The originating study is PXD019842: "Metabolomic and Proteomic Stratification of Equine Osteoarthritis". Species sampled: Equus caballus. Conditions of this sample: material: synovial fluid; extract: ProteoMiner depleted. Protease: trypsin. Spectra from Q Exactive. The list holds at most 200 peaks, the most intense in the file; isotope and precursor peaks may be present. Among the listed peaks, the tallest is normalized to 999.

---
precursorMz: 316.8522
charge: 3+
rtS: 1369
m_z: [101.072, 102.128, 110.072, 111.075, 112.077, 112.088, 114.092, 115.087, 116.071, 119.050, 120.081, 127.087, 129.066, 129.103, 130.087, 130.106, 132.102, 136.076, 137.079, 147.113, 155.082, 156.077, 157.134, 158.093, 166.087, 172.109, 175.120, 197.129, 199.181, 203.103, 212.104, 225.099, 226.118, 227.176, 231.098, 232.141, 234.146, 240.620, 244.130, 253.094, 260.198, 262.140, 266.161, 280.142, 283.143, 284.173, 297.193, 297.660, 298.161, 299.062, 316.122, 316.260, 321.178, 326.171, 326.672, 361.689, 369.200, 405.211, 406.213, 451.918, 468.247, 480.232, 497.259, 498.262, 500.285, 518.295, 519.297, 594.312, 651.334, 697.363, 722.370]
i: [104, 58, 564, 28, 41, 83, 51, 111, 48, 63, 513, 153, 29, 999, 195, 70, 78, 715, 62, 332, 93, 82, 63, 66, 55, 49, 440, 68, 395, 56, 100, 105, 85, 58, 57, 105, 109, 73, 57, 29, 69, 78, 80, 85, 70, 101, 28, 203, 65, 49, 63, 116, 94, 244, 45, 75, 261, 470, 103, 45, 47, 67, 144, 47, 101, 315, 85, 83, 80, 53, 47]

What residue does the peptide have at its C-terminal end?
Arginine (R).

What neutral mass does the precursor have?
Result 947.535 Da; calc: (m/z − 1.00728) × 3.

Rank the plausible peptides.
LLAGPQHGR
Probability: 99%
Alternatives: none

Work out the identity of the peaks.
| m/z | ion |
|---|---|
| 110.072 | H immonium |
| 175.120 | y1 |
| 199.181 | a2 |
| 369.200 | y3 |
| 326.171 | y6^2+ |
| 297.660 | y5^2+ |
| 497.259 | y4 |
| 232.141 | y2 |
| 101.072 | Q immonium |
| 226.118 | AGP internal |
| 594.312 | y5 |
| 112.088 | R-17 immonium |
| 651.334 | y6 |
| 361.689 | y7^2+ |
| 240.620 | y4-17^2+ |
| 283.143 | GPQ internal |
| 480.232 | y4-17 |
| 158.093 | y1-17 |
| 298.161 | y5^2+ M+1 |
| 227.176 | b2 |
| 722.370 | y7 |
| 498.262 | y4 M+1 |
| 326.672 | y6^2+ M+1 |
| 111.075 | H immonium M+1 |